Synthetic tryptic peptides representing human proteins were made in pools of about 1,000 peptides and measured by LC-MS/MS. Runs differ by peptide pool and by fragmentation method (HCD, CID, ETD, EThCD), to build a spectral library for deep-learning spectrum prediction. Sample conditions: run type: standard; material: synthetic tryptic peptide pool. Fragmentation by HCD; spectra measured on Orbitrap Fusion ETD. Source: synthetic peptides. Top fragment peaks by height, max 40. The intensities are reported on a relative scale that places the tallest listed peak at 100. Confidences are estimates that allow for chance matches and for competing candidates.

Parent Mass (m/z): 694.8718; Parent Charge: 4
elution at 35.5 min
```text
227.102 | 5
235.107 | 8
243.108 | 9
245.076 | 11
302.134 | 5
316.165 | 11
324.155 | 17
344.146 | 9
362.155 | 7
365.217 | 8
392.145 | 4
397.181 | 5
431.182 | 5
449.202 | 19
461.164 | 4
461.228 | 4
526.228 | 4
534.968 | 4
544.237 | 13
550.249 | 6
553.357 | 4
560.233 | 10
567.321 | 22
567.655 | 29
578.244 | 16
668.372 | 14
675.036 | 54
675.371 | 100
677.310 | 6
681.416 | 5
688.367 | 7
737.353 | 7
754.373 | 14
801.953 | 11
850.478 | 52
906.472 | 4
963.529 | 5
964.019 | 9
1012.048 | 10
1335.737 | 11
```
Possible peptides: {"NQTAEPLPPEPPAVPSEVELQHLRK": "90%"}
Calculated mass: 2775.4555 Da | Explained intensity: 78% | Backbone bonds with an ion: 9 of 24 | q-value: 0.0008
Annotation: {"y18^3 13C": 675.371, "y18^3": 675.036, "y15^2": 850.478, "y15^3 13C": 567.655, "y15^3": 567.321, "int. PPE": 324.155, "y11^2": 668.372, "b7": 754.373, "b5": 544.237, "y11": 1335.737, "y14^2": 801.953, "a3": 316.165, "y18^2": 1012.048, "y17^2 13C": 964.019, "b2": 243.108, "int. PPAV": 365.217, "b7-NH3": 737.353, "y17^2": 963.529, "int. EP": 227.102, "b4-H2O": 397.181, "int. TAE": 302.134, "y5": 681.416, "y14^3": 534.968, "b5-H2O": 526.228, "y4": 553.357}